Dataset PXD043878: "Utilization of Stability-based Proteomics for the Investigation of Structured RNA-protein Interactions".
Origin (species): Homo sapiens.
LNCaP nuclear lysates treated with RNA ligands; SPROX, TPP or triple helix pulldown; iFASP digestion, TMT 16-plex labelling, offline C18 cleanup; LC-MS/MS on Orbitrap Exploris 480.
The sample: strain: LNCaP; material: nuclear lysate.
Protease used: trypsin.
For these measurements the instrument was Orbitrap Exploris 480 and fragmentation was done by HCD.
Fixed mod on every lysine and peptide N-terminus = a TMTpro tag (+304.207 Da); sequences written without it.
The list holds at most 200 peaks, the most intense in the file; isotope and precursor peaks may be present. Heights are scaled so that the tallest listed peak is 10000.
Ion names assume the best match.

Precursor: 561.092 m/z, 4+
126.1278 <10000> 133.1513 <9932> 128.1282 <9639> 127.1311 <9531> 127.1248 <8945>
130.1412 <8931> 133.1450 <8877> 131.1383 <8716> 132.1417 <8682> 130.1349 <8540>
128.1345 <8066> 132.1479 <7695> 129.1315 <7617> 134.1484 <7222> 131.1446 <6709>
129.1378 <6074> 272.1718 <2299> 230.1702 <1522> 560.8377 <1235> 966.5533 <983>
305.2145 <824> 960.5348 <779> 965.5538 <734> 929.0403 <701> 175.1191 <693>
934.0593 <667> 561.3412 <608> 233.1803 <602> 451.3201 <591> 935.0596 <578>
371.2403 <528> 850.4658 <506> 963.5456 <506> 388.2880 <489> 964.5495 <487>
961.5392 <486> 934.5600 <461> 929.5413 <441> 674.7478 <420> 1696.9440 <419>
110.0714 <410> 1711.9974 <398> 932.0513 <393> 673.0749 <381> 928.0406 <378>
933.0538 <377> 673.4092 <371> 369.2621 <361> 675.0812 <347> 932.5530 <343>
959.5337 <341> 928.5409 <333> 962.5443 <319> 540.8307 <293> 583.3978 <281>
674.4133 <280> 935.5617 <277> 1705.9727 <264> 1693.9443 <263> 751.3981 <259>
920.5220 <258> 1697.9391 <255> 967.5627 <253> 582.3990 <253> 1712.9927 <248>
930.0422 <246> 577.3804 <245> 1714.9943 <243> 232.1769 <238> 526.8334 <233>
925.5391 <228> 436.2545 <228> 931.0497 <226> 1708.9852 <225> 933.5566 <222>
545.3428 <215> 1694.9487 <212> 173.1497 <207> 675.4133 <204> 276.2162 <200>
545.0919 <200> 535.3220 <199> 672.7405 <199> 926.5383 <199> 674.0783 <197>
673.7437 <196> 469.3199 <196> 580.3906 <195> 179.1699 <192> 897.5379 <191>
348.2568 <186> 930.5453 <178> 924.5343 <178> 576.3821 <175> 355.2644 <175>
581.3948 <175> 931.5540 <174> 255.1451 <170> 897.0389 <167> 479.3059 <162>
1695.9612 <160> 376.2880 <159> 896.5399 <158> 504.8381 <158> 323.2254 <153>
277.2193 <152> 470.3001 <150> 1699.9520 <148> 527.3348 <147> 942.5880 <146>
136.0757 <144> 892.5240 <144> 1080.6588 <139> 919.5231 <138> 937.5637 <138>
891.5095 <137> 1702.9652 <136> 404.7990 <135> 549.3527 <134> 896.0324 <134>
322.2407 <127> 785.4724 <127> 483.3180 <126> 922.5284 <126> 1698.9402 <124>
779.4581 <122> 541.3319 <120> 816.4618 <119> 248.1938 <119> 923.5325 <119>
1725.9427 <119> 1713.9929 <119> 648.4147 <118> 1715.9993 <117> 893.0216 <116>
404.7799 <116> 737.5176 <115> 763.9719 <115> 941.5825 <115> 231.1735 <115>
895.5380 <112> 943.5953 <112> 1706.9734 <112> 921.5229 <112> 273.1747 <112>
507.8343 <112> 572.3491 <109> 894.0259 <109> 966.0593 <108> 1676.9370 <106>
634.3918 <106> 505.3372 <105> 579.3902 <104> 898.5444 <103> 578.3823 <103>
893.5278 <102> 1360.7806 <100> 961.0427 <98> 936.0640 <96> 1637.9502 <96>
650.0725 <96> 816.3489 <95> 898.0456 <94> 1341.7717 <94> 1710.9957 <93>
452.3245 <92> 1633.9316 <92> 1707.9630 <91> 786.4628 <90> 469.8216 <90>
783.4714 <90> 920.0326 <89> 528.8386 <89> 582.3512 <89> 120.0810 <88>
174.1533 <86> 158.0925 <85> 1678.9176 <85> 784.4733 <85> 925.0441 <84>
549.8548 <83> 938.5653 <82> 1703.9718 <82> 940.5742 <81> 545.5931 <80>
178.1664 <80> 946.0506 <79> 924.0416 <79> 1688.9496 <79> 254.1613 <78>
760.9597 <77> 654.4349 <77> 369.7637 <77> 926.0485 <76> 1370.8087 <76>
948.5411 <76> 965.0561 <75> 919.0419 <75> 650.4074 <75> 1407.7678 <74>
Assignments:
mz,ion
451.32,y1
507.83,y3^2
737.52,b1
369.26,b1^2
483.32,b3^2
1080.66,b4
540.83,b4^2
1341.77,y6-CH4SO
545.09,precursor-CH4SO^4
305.21,tag ion
126.13,reporter ion
127.12,reporter ion
127.13,reporter ion
128.13,reporter ion
128.13,reporter ion
129.13,reporter ion
129.14,reporter ion
130.13,reporter ion
130.14,reporter ion
131.14,reporter ion
131.14,reporter ion
132.14,reporter ion
132.15,reporter ion
133.15,reporter ion
133.15,reporter ion
134.15,reporter ion
369.76,b1^2 isotope
452.32,y1 isotope
541.33,b4^2 isotope
545.34,precursor-CH4SO^4 isotope
545.59,precursor-CH4SO^4 2nd isotope
Match: KVEDM[Oxidation]MKK, 80% / KVEDMM[Oxidation]KK, 10%
These differ only in where the modification sits.
Neutral mass: 2240.339 Da